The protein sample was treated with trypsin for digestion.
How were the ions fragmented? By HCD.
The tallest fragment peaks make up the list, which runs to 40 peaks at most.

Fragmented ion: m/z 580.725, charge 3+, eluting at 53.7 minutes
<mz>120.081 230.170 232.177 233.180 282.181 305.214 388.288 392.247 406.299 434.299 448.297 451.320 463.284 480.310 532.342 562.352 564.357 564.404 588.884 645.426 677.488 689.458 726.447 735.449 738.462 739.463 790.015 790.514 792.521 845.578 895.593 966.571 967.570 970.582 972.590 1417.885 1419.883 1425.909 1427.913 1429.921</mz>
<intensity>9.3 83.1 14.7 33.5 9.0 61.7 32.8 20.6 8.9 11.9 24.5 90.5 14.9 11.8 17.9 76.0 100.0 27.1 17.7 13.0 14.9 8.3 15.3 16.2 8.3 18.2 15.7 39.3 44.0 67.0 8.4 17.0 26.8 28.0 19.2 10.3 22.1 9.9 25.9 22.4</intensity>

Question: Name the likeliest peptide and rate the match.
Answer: (tmtpro)-SAK(tmtpro)PALLK(tmtpro) (very high)

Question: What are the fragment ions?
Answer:
  451.320 y1 +K(tmtpro)
  564.404 y2 +L
  677.488 y3 +L
  845.578 y5 +PA
  392.247 b1 +(tmtpro)-S
  463.284 b2 +A
  895.593 b3 +K(tmtpro)
  448.297 b3^2+
  532.342 b5^2+ +PA
  588.884 b6^2+ +L
  645.426 b7^2+ +L
  282.181 internal PAL
  305.214 whole tag

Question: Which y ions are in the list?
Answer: y1, y2, y3 and y5.

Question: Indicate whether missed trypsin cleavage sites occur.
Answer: No missed sites.

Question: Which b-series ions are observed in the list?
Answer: b1, b2, b3, b5, b6 and b7.

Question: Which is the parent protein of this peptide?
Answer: Integrin beta-4 (ITGB4, P16144, Homo sapiens), residues 893 to 900.